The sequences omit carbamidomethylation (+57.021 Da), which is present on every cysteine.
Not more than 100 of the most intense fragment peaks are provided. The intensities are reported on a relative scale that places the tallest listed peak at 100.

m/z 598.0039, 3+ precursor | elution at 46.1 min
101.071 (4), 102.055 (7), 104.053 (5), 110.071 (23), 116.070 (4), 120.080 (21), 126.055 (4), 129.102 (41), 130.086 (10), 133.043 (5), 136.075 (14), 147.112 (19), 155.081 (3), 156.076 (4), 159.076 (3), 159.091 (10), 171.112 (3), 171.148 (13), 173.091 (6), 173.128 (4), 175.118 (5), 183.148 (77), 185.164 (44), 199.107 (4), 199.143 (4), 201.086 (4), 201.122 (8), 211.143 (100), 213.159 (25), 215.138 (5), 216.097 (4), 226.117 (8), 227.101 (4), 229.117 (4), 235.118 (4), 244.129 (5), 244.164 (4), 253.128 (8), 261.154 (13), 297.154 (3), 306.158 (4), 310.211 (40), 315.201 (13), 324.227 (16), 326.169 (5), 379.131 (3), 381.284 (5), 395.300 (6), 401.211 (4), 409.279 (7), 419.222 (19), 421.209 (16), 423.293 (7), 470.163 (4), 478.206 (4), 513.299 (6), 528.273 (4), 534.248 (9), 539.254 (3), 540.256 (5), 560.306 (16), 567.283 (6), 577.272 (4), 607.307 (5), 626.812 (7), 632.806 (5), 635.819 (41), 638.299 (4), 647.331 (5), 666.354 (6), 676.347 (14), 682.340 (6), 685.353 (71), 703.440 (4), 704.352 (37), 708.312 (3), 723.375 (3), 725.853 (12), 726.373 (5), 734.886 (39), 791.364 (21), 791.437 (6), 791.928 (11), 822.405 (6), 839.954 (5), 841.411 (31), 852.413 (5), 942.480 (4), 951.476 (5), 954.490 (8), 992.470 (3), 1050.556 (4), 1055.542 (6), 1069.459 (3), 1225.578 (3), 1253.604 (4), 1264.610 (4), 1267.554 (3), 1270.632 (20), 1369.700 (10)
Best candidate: IPLVVGGTTLHGIDGTNK
ID confidence: secure
Calculated monoisotopic mass: 1790.9890 Da; Backbone bonds with an ion: 15 of 17; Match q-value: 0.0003; Measured neutral mass: 1790.990 Da; Order not fixed by the main ion series: G7-T8, G15-T16
Annotated peaks: y1 = 147.112 | y2 = 261.154 | y4 = 419.222 | y5 = 534.248 | y6 = 647.331 | y7 = 704.352 | y8 = 841.411 | y8^2+ = 421.209 | y9 = 954.490 | y10 = 1055.542 | y10^2+ = 528.273 | y12^2+ = 607.307 | y13 = 1270.632 | y13^2+ = 635.819 | y14 = 1369.700 | y14^2+ = 685.353 | y15^2+ = 734.886 | y17^2+ = 839.954 | y17^3+ = 560.306 | b2 = 211.143 | b3 = 324.227 | b4 = 423.293 | y1-18 = 129.102 | y1-17 = 130.086 | y2-17 = 244.129 | y3-17^2+ = 173.091 | y4-18 = 401.211 | y13-17 = 1253.604 | y13-18^2+ = 626.812 | y14-18^2+ = 676.347 | y15-17^2+ = 726.373 | a2 = 183.148 | a4 = 395.300 | internal-GT = 159.076 | internal-GI = 171.112 | internal-VV-28 = 171.148 | internal-LV-28 = 185.164 | internal-VV = 199.143 | internal-ID-28 = 201.122 | internal-LV = 213.159 | internal-TL = 215.138 | internal-TN = 216.097 | internal-ID = 229.117 | internal-PLV = 310.211 | internal-PLVV = 409.279 | immonium H = 110.071

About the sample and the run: The specimen is from Actinia fragacea. Conditions of this sample: extract: SDT buffer protein extract, trypsin digest. The protein sample was treated with trypsin for digestion. The instrument in this experiment was Q Exactive HF.